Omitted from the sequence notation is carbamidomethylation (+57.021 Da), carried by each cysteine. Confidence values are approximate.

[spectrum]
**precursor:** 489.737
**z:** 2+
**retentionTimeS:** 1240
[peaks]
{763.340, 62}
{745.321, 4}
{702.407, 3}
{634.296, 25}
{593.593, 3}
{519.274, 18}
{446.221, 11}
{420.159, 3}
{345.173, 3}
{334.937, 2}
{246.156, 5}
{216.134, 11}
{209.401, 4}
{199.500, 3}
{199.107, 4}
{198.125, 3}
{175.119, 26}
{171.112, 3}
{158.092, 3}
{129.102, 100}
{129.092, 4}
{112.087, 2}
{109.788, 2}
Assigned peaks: 175.12: y(1) +R; 246.16: y(2) +A; 519.27: y(4) +CI; 634.30: y(5) +D; 763.34: y(6) +E; 446.22: y(7)(2+) +K; 216.13: b(2) +SK; 345.17: b(3) +E; 158.09: y(1)-NH3; 198.13: b(2)-H2O; 199.11: b(2)-NH3; 112.09: imm R-NH3
ID: SKEDCIAR - almost certain
Modified residues: only the fixed ones
Share of listed intensity explained: 57%
From protein: DnaJ homolog subfamily C member 1 (DNAJC1, Q96KC8)
Observed mass: 977.459 Da

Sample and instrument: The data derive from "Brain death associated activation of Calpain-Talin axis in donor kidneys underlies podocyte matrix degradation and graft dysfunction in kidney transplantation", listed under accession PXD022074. The sample was taken from Homo sapiens. Sample conditions: run type: fraction series; material: kidney cortex biopsy, pooled; fraction: gel slice 12. Proteolysis was carried out with trypsin. Run on Q Exactive HF.